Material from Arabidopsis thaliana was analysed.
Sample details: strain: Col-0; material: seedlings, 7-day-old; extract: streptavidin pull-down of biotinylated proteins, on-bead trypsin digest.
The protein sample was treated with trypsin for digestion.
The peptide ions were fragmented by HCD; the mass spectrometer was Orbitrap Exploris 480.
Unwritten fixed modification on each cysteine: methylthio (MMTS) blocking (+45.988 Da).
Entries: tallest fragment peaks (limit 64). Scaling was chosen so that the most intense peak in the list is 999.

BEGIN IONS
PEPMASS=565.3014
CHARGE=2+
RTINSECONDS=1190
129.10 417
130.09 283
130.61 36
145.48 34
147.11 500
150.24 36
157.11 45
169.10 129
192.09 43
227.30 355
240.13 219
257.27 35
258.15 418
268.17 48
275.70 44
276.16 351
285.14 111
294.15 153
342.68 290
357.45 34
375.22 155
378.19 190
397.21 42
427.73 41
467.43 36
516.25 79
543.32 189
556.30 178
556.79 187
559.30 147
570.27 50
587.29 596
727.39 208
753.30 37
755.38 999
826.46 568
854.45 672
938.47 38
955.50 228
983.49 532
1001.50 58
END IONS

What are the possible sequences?
- RTGNSAPAVEK (99%)

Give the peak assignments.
[(129.10, "y1-H2O"), (130.09, "y1-NH3"), (147.11, "y1"), (169.10, "internal AP"), (240.13, "internal APA"), (258.15, "y2-H2O"), (268.17, "internal PAV"), (276.16, "y2"), (285.14, "b6-H2O++"), (294.15, "b6++"), (342.68, "b7++"), (375.22, "y3"), (378.19, "b8++"), (397.21, "internal PAVE"), (427.73, "b9++"), (516.25, "b5"), (543.32, "y5"), (556.30, "precursor-H2O++"), (556.79, "precursor-NH3++"), (559.30, "a6"), (570.27, "b6-NH3"), (587.29, "b6"), (727.39, "a8"), (755.38, "b8"), (826.46, "a9"), (854.45, "b9"), (955.50, "a10"), (983.49, "b10")]

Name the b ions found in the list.
b5, b6, b7, b8, b9 and b10.

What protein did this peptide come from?
Peptidyl-prolyl cis-trans isomerase CYP95 (CYP95, Q8RWY7), residues 318 to 328 (shared; other genes: 3).

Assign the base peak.
The m/z 755.38 peak is b8, meaning the first 8 residues (RTGNSAPA), charge 1+.

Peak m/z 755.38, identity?
The ion b8 accounts for m/z 755.38: the first 8 residues (RTGNSAPA), charge 1+.